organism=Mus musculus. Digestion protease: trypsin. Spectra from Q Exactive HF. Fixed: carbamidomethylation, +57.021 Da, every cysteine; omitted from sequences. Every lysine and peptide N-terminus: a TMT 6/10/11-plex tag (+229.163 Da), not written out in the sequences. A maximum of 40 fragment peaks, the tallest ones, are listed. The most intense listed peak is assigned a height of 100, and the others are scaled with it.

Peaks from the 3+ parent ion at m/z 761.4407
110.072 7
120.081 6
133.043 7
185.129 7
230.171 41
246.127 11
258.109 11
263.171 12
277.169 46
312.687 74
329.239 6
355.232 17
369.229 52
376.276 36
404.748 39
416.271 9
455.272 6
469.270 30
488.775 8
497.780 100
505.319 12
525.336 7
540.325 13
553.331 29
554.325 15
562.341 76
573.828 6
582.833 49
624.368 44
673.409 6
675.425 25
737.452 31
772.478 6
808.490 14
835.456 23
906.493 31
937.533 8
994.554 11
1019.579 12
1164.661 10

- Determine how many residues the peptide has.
  Length: 18 residues.

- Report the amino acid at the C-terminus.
  Lysine, i.e. K.

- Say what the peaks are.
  {"376.276": "y1", "505.319": "y2", "562.341": "y3", "675.425": "y4", "835.456": "y5", "906.493": "y6", "1019.579": "y7", "329.239": "b1", "416.271": "b2", "553.331": "b3", "277.169": "b3++", "624.368": "b4", "312.687": "b4++", "737.452": "b5", "369.229": "b5++", "808.490": "b6", "404.748": "b6++", "937.533": "b7", "469.270": "b7++", "994.554": "b8", "497.780": "b8++", "554.325": "b9++", "1164.661": "b10", "582.833": "b10++", "488.775": "b8-H2O++", "573.828": "b10-H2O++", "525.336": "a3", "185.129": "internal AL", "258.109": "internal AEG", "110.072": "imm(H)", "133.043": "imm(C(cam))", "230.171": "tag ion"}

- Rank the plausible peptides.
  VSHALAEGLGVIACIGEK [0.99]